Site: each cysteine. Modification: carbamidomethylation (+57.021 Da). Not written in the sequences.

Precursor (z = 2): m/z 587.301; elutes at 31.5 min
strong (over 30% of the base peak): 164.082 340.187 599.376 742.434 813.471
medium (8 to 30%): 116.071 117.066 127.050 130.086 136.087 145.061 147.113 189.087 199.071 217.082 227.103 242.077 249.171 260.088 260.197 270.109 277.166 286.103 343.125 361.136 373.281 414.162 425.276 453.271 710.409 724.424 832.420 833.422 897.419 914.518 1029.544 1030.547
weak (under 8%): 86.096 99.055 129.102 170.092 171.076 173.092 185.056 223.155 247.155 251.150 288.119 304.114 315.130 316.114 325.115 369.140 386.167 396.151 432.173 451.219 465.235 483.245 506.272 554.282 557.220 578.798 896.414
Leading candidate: GSDTAE(me)PELIK, probability 90%
Modifications: methylation on E6; Formula: C50H84N12O20; Backbone bonds with an ion: 8 of 10; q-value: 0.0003; Protein match: succinate dehydrogenase (sdhA, A0A0S3UKA6); Organism: Prevotella intermedia
Fragment assignments: {"y1 +K": 147.11, "y2 +I": 260.20, "y3 +L": 373.28, "y5 +PE": 599.38, "y6 +E(me)": 742.43, "y7 +A": 813.47, "y8 +T": 914.52, "y9 +D": 1029.54, "b2 +GS": 145.06, "b3 +D": 260.09, "b4 +T": 361.14, "b5 +A": 432.17, "y1-H2O": 129.10, "y1-NH3": 130.09, "y6-H2O": 724.42, "y9-H2O^2+": 506.27, "b2-H2O": 127.05, "b3-H2O": 242.08, "b4-H2O": 343.13, "b5-H2O": 414.16, "b6-H2O": 557.22, "a2": 117.07, "int TA": 173.09, "int DT-CO": 189.09, "int DT-H2O": 199.07, "int DT": 217.08, "int PE": 227.10, "int DTA-H2O": 270.11, "int SDT-H2O": 286.10, "int DTA": 288.12, "int SDT": 304.11, "int PEL": 340.19, "int PELI": 453.27, "int E(me)PEL": 483.25, "imm L/I": 86.10, "y9 iso1": 1030.55}

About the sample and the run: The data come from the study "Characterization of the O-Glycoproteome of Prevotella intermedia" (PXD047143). Species sampled: Prevotella intermedia ATCC 25611 = DSM 20706. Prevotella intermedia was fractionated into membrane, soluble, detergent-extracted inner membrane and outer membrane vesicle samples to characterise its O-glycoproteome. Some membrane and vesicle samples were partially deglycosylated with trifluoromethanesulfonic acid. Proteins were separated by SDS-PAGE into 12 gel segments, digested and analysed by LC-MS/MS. Conditions of this sample: strain: ATCC 25611. Digestion protease: trypsin. Data were collected on Orbitrap Fusion Lumos.